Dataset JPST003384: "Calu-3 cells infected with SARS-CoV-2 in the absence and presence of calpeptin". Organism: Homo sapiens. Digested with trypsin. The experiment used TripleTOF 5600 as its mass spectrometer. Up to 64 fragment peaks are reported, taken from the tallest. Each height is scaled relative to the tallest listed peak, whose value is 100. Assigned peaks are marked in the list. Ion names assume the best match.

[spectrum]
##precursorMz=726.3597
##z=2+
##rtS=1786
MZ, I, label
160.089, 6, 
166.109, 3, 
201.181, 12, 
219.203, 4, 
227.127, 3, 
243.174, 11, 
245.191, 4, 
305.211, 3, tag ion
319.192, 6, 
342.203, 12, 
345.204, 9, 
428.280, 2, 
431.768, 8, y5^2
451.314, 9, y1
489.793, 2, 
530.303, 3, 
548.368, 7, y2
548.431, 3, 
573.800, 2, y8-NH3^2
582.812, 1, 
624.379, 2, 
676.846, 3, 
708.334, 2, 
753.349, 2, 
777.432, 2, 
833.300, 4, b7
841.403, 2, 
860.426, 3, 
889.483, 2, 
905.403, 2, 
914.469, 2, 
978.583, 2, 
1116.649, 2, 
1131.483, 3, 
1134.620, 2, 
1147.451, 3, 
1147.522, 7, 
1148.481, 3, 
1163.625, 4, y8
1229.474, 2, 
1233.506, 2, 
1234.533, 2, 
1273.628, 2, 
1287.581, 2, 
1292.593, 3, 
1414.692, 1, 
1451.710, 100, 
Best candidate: [Acetyl]-MDADDSRAPK[iTRAQ8plex], 90%
Mods: acetylation on the N-terminus and an iTRAQ 8-plex tag on K10; Share of listed intensity explained: 14%; Cleavages seen: 5 of 9; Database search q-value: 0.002; From protein: ATP-dependent 6-phosphofructokinase, platelet type (PFKP, Q01813); Species: Homo sapiens; Measured neutral mass: 1450.705 Da; Order taken from the database: M1-D2, A3-D5, S6-R7